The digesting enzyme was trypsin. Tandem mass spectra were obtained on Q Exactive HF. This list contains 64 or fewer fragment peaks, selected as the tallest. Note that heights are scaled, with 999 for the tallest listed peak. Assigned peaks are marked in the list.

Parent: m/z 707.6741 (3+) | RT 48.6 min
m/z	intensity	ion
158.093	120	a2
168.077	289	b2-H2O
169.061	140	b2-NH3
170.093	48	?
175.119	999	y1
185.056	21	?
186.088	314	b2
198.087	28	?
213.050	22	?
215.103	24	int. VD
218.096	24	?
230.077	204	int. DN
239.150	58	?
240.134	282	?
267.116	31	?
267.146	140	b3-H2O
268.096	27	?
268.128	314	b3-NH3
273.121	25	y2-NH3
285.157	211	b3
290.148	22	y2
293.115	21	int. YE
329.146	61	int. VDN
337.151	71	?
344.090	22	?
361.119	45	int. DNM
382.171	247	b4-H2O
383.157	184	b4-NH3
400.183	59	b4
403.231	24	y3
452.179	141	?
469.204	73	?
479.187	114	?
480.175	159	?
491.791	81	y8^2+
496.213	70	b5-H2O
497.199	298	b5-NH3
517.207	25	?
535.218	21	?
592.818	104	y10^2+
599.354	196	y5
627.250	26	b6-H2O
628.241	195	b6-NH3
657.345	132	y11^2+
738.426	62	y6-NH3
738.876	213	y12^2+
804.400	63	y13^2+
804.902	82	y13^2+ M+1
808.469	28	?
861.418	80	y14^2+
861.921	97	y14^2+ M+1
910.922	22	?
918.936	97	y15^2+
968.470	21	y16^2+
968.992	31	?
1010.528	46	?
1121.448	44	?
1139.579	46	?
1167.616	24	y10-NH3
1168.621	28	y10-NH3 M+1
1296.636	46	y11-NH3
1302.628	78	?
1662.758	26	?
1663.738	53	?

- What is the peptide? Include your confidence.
  QGVDNMYESDQVRPVLDR (secure, 99%)

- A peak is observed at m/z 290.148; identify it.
  m/z 290.148 is identified as y2, representing the last 2 residues (DR), charge 1+.